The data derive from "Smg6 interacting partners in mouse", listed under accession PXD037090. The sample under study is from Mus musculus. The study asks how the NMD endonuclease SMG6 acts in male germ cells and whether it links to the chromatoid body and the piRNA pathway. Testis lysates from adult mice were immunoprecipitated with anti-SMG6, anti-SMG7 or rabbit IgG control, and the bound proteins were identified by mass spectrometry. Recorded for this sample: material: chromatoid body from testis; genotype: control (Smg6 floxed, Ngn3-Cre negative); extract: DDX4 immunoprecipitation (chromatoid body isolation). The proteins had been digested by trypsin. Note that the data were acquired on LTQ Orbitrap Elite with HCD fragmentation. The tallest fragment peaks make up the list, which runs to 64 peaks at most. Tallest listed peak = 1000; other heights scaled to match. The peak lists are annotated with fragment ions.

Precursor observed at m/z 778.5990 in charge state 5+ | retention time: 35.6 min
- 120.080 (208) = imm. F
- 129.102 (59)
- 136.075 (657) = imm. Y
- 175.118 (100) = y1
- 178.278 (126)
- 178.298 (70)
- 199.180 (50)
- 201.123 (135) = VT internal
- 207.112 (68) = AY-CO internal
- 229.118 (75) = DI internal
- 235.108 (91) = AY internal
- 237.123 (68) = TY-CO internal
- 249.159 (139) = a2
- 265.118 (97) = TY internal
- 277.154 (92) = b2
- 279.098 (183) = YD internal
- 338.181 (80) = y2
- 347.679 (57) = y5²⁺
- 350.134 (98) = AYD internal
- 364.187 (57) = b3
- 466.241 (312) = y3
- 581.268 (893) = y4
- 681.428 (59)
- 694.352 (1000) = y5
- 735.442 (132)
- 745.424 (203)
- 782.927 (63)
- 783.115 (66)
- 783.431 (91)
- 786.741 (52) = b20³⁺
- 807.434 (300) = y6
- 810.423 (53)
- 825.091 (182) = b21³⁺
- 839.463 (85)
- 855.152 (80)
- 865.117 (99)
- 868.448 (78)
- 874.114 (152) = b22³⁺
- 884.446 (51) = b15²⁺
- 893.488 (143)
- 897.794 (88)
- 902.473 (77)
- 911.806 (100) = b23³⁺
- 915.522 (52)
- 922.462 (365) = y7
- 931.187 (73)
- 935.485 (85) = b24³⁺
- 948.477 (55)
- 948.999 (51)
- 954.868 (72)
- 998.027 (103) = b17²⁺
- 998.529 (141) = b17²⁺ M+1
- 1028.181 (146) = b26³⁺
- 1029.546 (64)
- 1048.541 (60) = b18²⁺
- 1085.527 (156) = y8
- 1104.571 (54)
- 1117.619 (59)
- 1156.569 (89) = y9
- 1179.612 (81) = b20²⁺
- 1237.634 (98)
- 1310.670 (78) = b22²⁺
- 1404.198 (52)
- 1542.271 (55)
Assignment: LYSEFLGKRPWFAGDKVTYVDFLAYDILDQYR - very strong
PTMs: none
Matched intensity: 74%
Cleavages seen: 17 of 31